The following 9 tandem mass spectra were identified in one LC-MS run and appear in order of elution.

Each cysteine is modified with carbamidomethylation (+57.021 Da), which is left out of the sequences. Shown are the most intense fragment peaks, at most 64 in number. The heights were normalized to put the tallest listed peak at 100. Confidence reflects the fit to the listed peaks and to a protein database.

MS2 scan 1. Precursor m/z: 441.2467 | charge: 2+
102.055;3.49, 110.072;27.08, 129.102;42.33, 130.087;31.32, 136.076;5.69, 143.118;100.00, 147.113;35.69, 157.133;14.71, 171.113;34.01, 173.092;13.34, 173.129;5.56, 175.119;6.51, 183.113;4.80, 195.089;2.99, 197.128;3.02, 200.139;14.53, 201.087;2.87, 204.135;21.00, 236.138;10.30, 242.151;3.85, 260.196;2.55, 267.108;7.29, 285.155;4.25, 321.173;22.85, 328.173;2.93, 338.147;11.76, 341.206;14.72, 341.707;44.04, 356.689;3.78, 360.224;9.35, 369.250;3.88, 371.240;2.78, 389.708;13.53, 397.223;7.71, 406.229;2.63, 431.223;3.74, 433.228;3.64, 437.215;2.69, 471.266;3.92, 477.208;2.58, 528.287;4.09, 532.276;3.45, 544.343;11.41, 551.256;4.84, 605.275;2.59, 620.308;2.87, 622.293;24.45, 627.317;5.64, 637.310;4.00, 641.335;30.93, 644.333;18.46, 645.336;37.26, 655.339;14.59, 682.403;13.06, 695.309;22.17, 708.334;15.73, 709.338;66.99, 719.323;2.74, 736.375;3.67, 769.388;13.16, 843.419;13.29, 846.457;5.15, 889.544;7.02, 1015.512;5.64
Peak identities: 147.11 is y1+ | 260.20 is y2+ | 544.34 is y5+ | 341.21 is y6++ | 201.09 is b2+ | 338.15 is b3+ | 437.22 is b4+ | 551.26 is b5+ | 622.29 is b6+ | 129.10 is y1-H2O+ | 130.09 is y1-NH3+ | 173.09 is a2+ | 285.16 is int(VNA) | 102.06 is imm. E | 110.07 is imm. H
Top hit: AEHVNALK (99%)
Modifications: none
Precursor mass error: +2.5 ppm
Explained intensity: 26%

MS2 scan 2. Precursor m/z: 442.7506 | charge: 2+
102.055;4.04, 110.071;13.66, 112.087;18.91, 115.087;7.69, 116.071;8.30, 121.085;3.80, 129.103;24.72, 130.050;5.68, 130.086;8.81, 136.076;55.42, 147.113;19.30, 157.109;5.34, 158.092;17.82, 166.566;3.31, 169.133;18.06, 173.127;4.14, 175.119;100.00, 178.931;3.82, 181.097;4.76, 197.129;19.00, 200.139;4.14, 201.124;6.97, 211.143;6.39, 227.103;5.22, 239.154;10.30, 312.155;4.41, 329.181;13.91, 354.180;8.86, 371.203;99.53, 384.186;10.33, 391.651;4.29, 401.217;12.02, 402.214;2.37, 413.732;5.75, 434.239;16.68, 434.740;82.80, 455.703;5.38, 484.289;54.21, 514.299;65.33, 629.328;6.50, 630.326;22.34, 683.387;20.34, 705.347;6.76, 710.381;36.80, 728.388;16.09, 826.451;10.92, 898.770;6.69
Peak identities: 175.12 is y1+ | 401.22 is y3+ | 514.30 is y4+ | 629.33 is y5+ | 728.39 is y6+ | 371.20 is b3+ | 484.29 is b4+ | 710.38 is b6+ | 157.11 is y1-H2O+ | 158.09 is y1-NH3+ | 384.19 is y3-NH3+ | 239.15 is b2-NH3+ | 354.18 is b3-NH3+ | 434.24 is precursor-NH3++ | 211.14 is int(LP) | 227.10 is int(PE) | 102.06 is imm. E | 112.09 is imm. R-NH3
Top hit: RVDLPER (99%)
Modifications: none
Precursor mass error: -1.0 ppm
Explained intensity: 55%

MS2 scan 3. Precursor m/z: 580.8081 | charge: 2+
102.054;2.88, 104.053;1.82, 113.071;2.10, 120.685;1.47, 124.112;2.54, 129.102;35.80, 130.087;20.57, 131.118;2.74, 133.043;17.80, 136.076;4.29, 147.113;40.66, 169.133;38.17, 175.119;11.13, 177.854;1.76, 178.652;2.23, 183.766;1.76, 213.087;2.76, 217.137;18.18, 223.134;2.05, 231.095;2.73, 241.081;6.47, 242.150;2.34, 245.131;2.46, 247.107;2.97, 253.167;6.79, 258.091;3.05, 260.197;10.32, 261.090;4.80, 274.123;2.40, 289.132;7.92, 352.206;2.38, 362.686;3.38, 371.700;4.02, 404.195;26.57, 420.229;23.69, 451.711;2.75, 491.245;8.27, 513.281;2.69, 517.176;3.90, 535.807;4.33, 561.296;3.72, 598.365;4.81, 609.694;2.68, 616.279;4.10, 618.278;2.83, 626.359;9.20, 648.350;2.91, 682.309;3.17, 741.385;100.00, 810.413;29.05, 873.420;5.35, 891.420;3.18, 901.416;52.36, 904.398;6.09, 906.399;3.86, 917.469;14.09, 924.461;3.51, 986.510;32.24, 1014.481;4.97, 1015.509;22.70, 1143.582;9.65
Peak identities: 147.11 is y1+ | 260.20 is y2+ | 420.23 is y3+ | 648.35 is y5+ | 891.42 is y7+ | 513.28 is b4+ | 626.36 is b5+ | 741.39 is b6+ | 901.42 is b7+ | 129.10 is y1-H2O+ | 130.09 is y1-NH3+ | 873.42 is y7-H2O+ | 253.17 is b2-NH3+ | 362.69 is b6-NH3++ | 598.37 is a5+ | 274.12 is int(CI) | 102.05 is imm. E | 133.04 is imm. C(cam)
Top hit: LRENLDCIK (99%)
Modifications: only the fixed ones
Precursor mass error: -0.3 ppm
Explained intensity: 52%

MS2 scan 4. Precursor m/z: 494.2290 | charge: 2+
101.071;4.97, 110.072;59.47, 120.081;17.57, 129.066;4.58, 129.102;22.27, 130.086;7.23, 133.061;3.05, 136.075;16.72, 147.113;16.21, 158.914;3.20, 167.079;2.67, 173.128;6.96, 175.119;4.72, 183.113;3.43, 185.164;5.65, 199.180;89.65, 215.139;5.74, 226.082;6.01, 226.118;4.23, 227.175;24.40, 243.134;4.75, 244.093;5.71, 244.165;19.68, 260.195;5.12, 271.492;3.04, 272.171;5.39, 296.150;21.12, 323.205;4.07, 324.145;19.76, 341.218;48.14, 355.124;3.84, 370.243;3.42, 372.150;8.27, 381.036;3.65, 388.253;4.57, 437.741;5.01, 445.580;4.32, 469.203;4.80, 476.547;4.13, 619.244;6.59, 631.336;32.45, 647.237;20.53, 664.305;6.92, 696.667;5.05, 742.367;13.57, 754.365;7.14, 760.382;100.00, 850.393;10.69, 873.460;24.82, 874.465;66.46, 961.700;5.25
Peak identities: 147.11 is y1+ | 244.17 is y2+ | 341.22 is y3+ | 664.31 is y5+ | 850.39 is y6+ | 324.15 is b2+ | 647.24 is b4+ | 129.10 is y1-H2O+ | 130.09 is y1-NH3+ | 323.21 is y3-H2O+ | 296.15 is a2+ | 619.24 is a4+ | 110.07 is imm. H | 136.08 is imm. Y
Top hit: HWYCPPK (99%)
Modifications: only the fixed ones
Precursor mass error: +0.2 ppm
Explained intensity: 36%
Likely interfering peptide: LLENEQLK/2 at m/z 493.78, with 227.18 is b2+ | 260.20 is y2+ | 388.25 is y3+ | 631.34 is y5+ | 760.38 is y6+ | 873.46 is y7+

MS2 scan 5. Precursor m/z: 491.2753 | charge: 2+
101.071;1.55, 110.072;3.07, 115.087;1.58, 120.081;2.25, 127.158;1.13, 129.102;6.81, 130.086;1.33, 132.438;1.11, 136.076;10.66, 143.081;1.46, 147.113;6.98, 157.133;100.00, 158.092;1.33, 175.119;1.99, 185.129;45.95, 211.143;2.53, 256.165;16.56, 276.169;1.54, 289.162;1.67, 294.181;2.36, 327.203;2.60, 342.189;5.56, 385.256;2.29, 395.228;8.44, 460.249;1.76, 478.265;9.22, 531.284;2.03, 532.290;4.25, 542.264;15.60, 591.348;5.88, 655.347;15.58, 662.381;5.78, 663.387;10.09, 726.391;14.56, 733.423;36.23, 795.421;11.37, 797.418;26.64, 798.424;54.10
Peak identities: 147.11 is y1+ | 294.18 is y2+ | 395.23 is y3+ | 542.26 is y4+ | 655.35 is y5+ | 726.39 is y6+ | 797.42 is y7+ | 185.13 is b2+ | 256.17 is b3+ | 327.20 is b4+ | 129.10 is y1-H2O+ | 130.09 is y1-NH3+ | 276.17 is y2-H2O+ | 478.27 is y4-CH4SO+ | 591.35 is y5-CH4SO+ | 733.42 is y7-CH4SO+ | 157.13 is a2+ | 115.09 is int(AA-CO) | 143.08 is int(AA) | 120.08 is imm. F
Top hit: ALAAIM(ox)TFK (99%)
Modifications: oxidation on M6
Precursor mass error: -0.5 ppm
Explained intensity: 72%

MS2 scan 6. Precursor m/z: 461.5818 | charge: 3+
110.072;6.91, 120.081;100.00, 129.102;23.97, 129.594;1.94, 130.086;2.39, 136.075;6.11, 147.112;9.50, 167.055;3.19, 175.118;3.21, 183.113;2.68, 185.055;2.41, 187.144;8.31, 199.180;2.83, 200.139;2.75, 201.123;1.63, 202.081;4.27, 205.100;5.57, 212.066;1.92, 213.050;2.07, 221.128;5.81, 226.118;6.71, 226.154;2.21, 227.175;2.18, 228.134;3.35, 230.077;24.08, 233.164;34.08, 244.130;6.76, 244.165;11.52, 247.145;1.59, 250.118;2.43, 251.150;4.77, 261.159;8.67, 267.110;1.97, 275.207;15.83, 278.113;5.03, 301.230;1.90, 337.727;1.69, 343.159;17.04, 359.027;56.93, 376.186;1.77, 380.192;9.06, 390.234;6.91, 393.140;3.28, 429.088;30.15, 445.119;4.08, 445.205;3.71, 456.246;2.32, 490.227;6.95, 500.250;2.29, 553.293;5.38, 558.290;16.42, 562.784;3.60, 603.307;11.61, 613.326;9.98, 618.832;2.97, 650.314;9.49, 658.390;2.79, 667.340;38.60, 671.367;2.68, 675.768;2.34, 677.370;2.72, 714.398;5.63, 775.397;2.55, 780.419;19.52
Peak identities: 147.11 is y1+ | 275.21 is y2+ | 390.23 is y3+ | 553.29 is y4+ | 667.34 is y5+ | 780.42 is y6+ | 261.16 is b2+ | 376.19 is b3+ | 490.23 is b4+ | 603.31 is b5+ | 129.10 is y1-H2O+ | 130.09 is y1-NH3+ | 129.59 is y2-NH3++ | 650.31 is y5-NH3+ | 233.16 is a2+ | 199.18 is int(LI-CO) | 200.14 is int(NL-CO) | 202.08 is int(DN-CO) | 227.18 is int(LI) | 228.13 is int(NL) | 230.08 is int(DN) | 244.13 is int(DK) | 250.12 is int(NY-CO) | 278.11 is int(NY) | 343.16 is int(LDN) | 393.14 is int(NYD) | 456.25 is int(LDNL) | 120.08 is imm. F | 136.08 is imm. Y
Top hit: FLDNLINYDKK (99%)
Modifications: none
Precursor mass error: -0.4 ppm
Explained intensity: 62%

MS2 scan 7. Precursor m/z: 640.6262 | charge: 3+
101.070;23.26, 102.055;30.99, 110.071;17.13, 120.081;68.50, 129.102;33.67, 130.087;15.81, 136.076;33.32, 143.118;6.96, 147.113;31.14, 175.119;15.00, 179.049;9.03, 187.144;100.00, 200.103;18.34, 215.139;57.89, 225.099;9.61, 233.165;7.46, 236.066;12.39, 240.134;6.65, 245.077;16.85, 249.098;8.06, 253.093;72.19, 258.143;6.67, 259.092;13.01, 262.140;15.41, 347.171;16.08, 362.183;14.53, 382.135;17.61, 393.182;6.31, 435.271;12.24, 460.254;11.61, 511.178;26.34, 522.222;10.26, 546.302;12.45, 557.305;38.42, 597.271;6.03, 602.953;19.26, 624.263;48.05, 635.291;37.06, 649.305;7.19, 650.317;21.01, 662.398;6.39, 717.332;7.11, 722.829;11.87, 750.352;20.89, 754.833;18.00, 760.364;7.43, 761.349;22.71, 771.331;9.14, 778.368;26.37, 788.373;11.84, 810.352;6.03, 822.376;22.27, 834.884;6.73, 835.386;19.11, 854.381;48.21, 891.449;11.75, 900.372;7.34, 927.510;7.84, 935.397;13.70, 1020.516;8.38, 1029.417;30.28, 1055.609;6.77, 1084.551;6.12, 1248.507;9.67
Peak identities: 147.11 is y1+ | 262.14 is y2+ | 393.18 is y3+ | 522.22 is y4+ | 650.32 is y5+ | 253.09 is b2+ | 382.14 is b3+ | 511.18 is b4+ | 624.26 is b5+ | 771.33 is b6+ | 900.37 is b7+ | 1029.42 is b8+ | 129.10 is y1-H2O+ | 130.09 is y1-NH3+ | 760.36 is y6-H2O+ | 761.35 is y6-NH3+ | 225.10 is a2+ | 101.07 is imm. Q | 102.06 is imm. E | 110.07 is imm. H | 120.08 is imm. F
Top hit: DHEEIFEEIQKEMDK (99%)
Modifications: none
Precursor mass error: -2.6 ppm
Explained intensity: 41%

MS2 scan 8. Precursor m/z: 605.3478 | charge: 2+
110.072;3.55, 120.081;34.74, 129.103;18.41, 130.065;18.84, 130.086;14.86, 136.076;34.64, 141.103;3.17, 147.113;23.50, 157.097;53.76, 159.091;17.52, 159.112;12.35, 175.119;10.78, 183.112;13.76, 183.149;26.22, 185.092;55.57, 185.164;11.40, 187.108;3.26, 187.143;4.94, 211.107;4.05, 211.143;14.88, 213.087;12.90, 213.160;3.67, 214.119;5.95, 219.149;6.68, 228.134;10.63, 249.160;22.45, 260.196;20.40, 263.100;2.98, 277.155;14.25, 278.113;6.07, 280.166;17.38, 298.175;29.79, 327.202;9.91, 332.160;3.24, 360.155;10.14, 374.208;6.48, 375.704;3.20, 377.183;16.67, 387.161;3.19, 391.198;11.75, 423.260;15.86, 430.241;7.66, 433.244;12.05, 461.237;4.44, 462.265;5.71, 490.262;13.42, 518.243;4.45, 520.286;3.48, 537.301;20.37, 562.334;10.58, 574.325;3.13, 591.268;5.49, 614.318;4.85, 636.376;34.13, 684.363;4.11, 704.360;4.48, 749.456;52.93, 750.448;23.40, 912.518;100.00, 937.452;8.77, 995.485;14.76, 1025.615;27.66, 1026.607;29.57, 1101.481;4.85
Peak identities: 147.11 is y1+ | 260.20 is y2+ | 423.26 is y3+ | 537.30 is y4+ | 636.38 is y5+ | 749.46 is y6+ | 912.52 is y7+ | 1025.62 is y8+ | 185.09 is b2+ | 298.18 is b3+ | 461.24 is b4+ | 574.33 is b5+ | 129.10 is y1-H2O+ | 130.09 is y1-NH3+ | 520.29 is y4-NH3+ | 280.17 is b3-H2O+ | 157.10 is a2+ | 433.24 is a4+ | 183.15 is int(PL-CO) | 185.16 is int(LV-CO) | 211.14 is int(PL) | 213.16 is int(LV) | 214.12 is int(VN) | 249.16 is int(LY-CO) | 277.16 is int(LY) | 278.11 is int(NY) | 327.20 is int(LVN) | 374.21 is int(PLY) | 377.18 is int(VNY) | 391.20 is int(NYL) | 490.26 is int(YLVN) | 136.08 is imm. Y
Top hit: SPLYLVNYLK (99%)
Modifications: none
Precursor mass error: +0.4 ppm
Explained intensity: 70%

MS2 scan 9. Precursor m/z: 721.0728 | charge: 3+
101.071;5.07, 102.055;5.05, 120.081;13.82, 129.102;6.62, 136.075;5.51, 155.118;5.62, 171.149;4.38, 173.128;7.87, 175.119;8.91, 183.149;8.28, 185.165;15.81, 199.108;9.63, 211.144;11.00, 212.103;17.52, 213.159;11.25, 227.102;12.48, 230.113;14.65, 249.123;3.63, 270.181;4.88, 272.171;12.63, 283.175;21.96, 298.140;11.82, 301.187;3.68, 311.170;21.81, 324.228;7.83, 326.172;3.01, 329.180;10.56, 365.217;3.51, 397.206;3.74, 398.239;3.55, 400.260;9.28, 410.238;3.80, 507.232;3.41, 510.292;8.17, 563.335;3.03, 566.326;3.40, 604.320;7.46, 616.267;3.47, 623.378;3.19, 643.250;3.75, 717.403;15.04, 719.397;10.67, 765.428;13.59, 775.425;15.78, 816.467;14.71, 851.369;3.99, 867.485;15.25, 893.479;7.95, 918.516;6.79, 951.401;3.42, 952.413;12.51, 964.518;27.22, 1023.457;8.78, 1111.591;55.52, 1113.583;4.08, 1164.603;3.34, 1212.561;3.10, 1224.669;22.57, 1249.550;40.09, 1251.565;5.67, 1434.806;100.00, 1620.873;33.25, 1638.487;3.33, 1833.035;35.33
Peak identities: 175.12 is y1+ | 272.17 is y2+ | 400.26 is y3+ | 563.34 is y4+ | 765.43 is y6+ | 893.48 is y7+ | 964.52 is y8+ | 1111.59 is y9+ | 1224.67 is y10+ | 1434.81 is y12+ | 775.43 is y13++ | 1620.87 is y14+ | 867.49 is y15++ | 1833.04 is y16+ | 230.11 is b3+ | 329.18 is b4+ | 604.32 is y10-NH3++ | 212.10 is b3-H2O+ | 311.17 is b4-H2O+ | 410.24 is b5-H2O+ | 101.07 is a2+ | 301.19 is a4+ | 183.15 is int(PL-CO) | 185.17 is int(VL-CO) | 211.14 is int(PL) | 213.16 is int(VL) | 324.23 is int(PLL) | 326.17 is int(DPL) | 397.21 is int(LADP) | 120.08 is imm. F | 136.08 is imm. Y
Top hit: AGTVVLADPLLFAQTTYKPR (99%)
Modifications: none
Precursor mass error: +1.1 ppm
Explained intensity: 67%

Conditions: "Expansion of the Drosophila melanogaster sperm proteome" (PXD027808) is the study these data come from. The material is from Drosophila melanogaster. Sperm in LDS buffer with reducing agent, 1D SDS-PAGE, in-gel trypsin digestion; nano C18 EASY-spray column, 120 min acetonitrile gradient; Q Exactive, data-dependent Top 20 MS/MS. Sample details: strain: w1118; material: sperm from seminal vesicles; time: 7 days old; medium: cornmeal medium. Digestion: trypsin. Instrument: Q Exactive.